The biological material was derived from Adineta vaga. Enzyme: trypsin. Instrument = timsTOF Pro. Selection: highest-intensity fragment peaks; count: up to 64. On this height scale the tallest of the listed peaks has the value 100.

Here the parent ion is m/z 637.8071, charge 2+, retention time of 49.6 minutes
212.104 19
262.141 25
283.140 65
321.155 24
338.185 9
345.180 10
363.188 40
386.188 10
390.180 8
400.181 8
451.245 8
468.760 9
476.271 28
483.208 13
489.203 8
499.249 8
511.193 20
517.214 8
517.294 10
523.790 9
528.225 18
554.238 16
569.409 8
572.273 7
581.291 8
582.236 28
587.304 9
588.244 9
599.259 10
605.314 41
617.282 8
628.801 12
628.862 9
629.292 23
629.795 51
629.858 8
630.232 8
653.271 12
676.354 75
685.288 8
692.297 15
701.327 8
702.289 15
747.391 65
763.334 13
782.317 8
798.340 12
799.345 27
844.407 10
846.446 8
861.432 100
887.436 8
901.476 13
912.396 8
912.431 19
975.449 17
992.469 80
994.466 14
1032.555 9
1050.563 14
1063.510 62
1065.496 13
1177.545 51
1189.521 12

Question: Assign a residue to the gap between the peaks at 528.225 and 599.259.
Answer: The separation is 71.034, consistent with alanine (A) at residue mass 71.037.

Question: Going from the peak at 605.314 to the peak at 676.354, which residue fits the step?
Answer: Observed difference: 71.040. Matching residue: alanine (A). Residue mass: 71.037.

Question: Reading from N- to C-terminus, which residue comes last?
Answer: Residue: lysine (K).

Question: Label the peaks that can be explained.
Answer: 262.141 -> y2 | 363.188 -> y3 | 476.271 -> y4 | 605.314 -> y5 | 676.354 -> y6 | 747.391 -> y7 | 861.432 -> y8 | 992.469 -> y9 | 1063.510 -> y10 | 1177.545 -> y11 | 212.104 -> b2 | 283.140 -> b3 | 528.225 -> b5 | 599.259 -> b6 | 799.345 -> b8 | 912.431 -> b9 | 345.180 -> y3-H2O | 587.304 -> y5-H2O | 844.407 -> y8-NH3 | 975.449 -> y9-NH3 | 511.193 -> b5-NH3 | 582.236 -> b6-NH3 | 653.271 -> b7-NH3 | 782.317 -> b8-NH3 | 628.801 -> p-H2O++ | 629.292 -> p-NH3++

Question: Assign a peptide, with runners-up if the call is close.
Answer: PNAMNAAEITDK
Probability correct: 0.99
Not ruled out: n/a

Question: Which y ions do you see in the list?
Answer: y2, y3, y4, y5, y6, y7, y8, y9, y10 and y11.

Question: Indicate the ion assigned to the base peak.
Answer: m/z 861.432 represents y8, namely the last 8 residues (NAAEITDK), charge 1+.

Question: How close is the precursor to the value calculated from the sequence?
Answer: The theoretical m/z is 637.8059, which gives an error of +1.9 ppm.

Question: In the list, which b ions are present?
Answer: b2, b3, b5, b6, b8 and b9.